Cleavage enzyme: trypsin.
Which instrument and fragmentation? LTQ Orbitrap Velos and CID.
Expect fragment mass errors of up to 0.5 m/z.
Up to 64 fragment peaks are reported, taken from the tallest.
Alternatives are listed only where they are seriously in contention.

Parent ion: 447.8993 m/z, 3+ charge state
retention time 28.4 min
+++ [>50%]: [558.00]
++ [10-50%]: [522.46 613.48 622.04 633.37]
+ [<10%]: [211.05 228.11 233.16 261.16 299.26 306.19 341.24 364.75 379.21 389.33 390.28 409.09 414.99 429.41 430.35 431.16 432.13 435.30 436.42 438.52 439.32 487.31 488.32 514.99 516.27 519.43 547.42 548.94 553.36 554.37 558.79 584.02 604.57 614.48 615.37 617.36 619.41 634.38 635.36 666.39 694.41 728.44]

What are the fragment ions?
[(558.00, "y10²⁺"), (622.04, "y11²⁺"), (522.46, "y9²⁺"), (228.11, "b2"), (429.41, "y7²⁺"), (211.05, "b2-NH3"), (516.27, "y4"), (615.37, "y5")]

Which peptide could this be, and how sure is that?
VQAGEELVHTMK [99%]